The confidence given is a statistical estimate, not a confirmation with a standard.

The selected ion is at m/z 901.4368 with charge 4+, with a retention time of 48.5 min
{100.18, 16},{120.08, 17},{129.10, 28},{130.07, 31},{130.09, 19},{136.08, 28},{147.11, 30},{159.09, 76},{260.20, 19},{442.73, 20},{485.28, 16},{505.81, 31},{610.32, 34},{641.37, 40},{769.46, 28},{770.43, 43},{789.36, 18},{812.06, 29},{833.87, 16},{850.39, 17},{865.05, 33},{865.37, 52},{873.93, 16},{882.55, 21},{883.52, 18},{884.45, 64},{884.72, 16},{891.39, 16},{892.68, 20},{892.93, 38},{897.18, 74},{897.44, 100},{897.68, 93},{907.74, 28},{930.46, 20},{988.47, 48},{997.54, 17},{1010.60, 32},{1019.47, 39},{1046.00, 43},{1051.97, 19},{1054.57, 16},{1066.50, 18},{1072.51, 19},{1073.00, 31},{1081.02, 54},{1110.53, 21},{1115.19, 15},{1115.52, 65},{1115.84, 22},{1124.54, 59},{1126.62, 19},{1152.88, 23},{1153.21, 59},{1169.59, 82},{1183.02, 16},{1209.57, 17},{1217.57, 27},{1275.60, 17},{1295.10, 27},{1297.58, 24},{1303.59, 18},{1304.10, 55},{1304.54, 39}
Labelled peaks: 147.11 y1 +K, 260.20 y2 +L, 769.46 y6, 882.55 y7 +I, 1010.60 y9 +GA, 505.81 y9^2, 1081.02 y19^2, 1124.54 y20^2 +S, 1217.57 y21^2 +W, 812.06 y21^3, 850.39 y22^3 +D, 1303.59 y23^2 +G, 641.37 b6, 884.45 b8 +EN, 442.73 b8^2, 997.54 b9 +L, 1054.57 b10 +G, 1169.59 b11 +D, 833.87 b15^2, 891.39 b16^2 +D, 1183.02 b21^2, 1115.19 b30^3, 1152.88 b31^3 +L, 129.10 y1-H2O, 130.09 y1-NH3, 1072.51 y19-NH3^2, 1115.52 y20-H2O^2, 1295.10 y23-NH3^2, 897.18 precursor-NH3^4, 120.08 imm F, 136.08 imm Y, 159.09 imm W, 897.44 precursor-NH3^4 iso1, 897.68 precursor-NH3^4 iso2, 1153.21 b31^3 iso1
ID: GSLNRIENLGDWSADDLSYYGLDGAIKYAFLK plus a calcium ion in place of two protons (+37.947 Da), site not determined
Confidence in the match: tentative, 40%
Precursor neutral mass: 3601.718 Da

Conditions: Organisms in this study: Cellulophaga lytica and Pseudosulfitobacter pseudonitzschiae. Experimental condition: material: cells from agar colonies; medium: RMAR agar (1.2% agar). Proteins were subjected to digestion with trypsin. The peptide ions were fragmented by HCD; the mass spectrometer was Orbitrap Exploris 480.